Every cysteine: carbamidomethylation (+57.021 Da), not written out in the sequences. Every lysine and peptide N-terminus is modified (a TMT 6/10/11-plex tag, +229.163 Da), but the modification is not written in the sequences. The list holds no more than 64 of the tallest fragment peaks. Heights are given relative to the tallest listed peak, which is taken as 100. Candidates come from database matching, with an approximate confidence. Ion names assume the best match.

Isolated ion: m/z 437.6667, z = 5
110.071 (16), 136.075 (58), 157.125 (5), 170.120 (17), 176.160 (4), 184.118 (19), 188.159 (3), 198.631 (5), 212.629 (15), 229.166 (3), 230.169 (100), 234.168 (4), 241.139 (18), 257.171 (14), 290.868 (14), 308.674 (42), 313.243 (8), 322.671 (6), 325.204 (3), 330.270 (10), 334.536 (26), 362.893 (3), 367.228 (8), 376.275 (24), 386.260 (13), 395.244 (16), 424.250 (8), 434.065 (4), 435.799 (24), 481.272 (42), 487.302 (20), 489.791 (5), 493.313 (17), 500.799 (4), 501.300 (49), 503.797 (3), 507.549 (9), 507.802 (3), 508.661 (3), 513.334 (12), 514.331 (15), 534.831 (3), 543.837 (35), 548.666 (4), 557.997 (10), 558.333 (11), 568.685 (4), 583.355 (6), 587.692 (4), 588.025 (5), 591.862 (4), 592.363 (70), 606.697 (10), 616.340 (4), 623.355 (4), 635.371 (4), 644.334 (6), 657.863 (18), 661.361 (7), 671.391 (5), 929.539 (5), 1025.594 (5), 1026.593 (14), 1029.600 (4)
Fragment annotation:
  376.275 y1
  513.334 y2
  257.171 y2 2+
  435.799 y3 2+
  290.868 y3 3+
  493.313 y4 2+
  543.837 y5 2+
  362.893 y5 3+
  592.363 y6 2+
  395.244 y6 3+
  514.331 y7 3+
  568.685 y8 3+
  587.692 y9 3+
  606.697 y10 3+
  367.228 b1
  184.118 b1 2+
  424.250 b2
  212.629 b2 2+
  481.272 b3
  241.139 b3 2+
  644.334 b4
  322.671 b4 2+
  501.300 b5 2+
  334.536 b5 3+
  657.863 b8 2+
  557.997 b9 3+
  534.831 y5-H2O 2+
  583.355 y6-H2O 2+
  616.340 a4
  434.065 precursor-H2O 5+
  635.371 GGYK internal
  671.391 KPTD internal
  110.071 imm. H
  136.075 imm. Y
  230.169 cleaved tag
  558.333 b9 3+ isotope
  588.025 y9 3+ isotope
Assignment: HGGYKPTDKHK
ID confidence: near certain
Modified residues: only the fixed ones
Molecular formula: C88[13C]16H166N22[15N]4O24
Error: -0.7 ppm
Organism: Mus musculus

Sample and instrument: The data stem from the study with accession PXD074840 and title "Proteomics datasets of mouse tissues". Organism: Mus musculus. Experimental condition: strain: C57BL/6N; sex: male and female mixed in TMT set. Proteins were digested with trypsin. Spectra were recorded on Orbitrap Exploris 240 using HCD fragmentation.